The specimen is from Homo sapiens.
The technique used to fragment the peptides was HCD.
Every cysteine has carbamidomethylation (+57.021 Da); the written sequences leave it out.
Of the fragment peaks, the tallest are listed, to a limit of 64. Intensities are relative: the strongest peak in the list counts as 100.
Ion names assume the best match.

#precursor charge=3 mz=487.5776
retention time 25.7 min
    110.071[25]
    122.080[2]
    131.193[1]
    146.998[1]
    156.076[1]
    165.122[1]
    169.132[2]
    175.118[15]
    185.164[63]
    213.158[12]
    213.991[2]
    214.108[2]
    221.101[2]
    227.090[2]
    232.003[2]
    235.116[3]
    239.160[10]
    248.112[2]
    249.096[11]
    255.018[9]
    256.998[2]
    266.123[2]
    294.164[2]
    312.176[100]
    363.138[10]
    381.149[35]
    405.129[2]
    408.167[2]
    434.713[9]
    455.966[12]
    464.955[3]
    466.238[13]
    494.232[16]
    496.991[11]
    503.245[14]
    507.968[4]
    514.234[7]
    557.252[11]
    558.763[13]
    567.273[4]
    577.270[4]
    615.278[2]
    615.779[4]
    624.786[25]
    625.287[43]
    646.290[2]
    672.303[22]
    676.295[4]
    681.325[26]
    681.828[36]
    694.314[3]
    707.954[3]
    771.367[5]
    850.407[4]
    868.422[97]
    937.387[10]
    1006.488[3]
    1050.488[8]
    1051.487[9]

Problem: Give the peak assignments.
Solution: 312.18: y2 | 868.42: y8 | 185.16: a2 | 681.83: y12 2+ 13C | 381.15: int. DQH | 681.33: y12 2+ | 624.79: y11 2+ | 110.07: Imm-H | 672.30: y6 | 494.23: y9-H2O 2+ | 175.12: y1 | 503.25: y9 2+ | 558.76: y10-NH3 2+ | 213.16: b2 | 557.25: int. PVGTSD | 434.71: y8 2+ | 514.23: y4 | 771.37: y7 | 567.27: y10 2+ | 850.41: y8-H2O | 615.78: y11-H2O 2+ | 235.12: int. HP | 294.16: y2-H2O | 266.12: int. QH | 615.28: y5 | 214.11: y3 2+

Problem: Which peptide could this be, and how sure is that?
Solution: VLDQHPVGTSDHR
Assignment confidence: very high

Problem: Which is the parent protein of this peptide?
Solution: MHC class I polypeptide-related sequence A (MICA, Q29983), residues 348 to 360.

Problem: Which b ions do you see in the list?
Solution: b2.

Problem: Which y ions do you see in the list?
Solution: y1, y2, y3, y4, y5, y6, y7, y8, y9, y10, y11 and y12.